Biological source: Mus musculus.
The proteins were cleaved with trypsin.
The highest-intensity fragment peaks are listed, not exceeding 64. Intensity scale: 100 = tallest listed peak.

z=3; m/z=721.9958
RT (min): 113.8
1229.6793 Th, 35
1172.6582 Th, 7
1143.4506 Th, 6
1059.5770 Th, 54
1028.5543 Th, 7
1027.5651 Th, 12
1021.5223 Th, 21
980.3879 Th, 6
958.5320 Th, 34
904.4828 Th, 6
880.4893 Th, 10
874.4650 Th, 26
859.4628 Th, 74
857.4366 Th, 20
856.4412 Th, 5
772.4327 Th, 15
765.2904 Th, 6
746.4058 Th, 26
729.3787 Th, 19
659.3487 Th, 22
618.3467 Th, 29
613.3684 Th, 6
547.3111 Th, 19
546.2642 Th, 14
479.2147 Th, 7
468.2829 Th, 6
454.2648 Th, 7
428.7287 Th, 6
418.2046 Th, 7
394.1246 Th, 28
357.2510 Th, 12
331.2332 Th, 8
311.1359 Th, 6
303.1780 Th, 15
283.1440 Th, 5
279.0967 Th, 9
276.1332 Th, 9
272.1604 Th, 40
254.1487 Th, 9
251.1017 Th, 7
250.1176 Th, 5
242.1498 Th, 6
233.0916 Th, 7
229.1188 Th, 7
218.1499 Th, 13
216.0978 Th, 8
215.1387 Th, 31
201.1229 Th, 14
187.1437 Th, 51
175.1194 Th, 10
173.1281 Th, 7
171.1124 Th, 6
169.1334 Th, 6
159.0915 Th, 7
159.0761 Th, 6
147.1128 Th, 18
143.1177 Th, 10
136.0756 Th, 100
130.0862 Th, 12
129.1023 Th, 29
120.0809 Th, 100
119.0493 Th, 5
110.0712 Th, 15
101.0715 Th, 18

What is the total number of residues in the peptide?
Residue count: 18.

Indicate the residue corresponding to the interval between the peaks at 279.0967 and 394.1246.
Here the gap is 115.0279, a match for aspartate (D) with its residue mass of 115.0269.

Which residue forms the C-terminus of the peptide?
That is lysine (K).

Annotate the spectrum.
y1+ +K 147.1128
y2+ +A 218.1499
y3+ +L 331.2332
y5+ +SE 547.3111
y6+ +A 618.3467
y7+ +Q 746.4058
y8+ +Q 874.4650
y9+ +F 1021.5223
b2+ +YD 279.0967
b3+ +D 394.1246
b6+ +IEE 765.2904
b8+ +TN 980.3879
b9+ +Y 1143.4506
y1-H2O+ 129.1023
y1-NH3+ 130.0862
y2-NH3+ 201.1229
y7-NH3+ 729.3787
y8-H2O+ 856.4412
y8-NH3+ 857.4366
y8-H2O++ 428.7287
a2+ 251.1017
AS internal 159.0761
TN internal 216.0978
DI internal 229.1188
FQ internal 276.1332
imm(Q) 101.0715
imm(F) 120.0809
imm(Y) 136.0756

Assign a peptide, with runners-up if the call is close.
YDDIEETNYFQQASELAK 0.99
Probable second peptide in the scan: TLGLTVSLIQDAGR, charge 2, m/z 722.41; its peaks: y1+ 175.1194, b2+ 215.1387, b3+ 272.1604, y3+ 303.1780, y4+ 418.2046, y5+ 546.2642, y6+ 659.3487, y7+ 772.4327, y8+ 859.4628, y9+ 958.5320, y10+ 1059.5770, y11+ 1172.6582, y12+ 1229.6793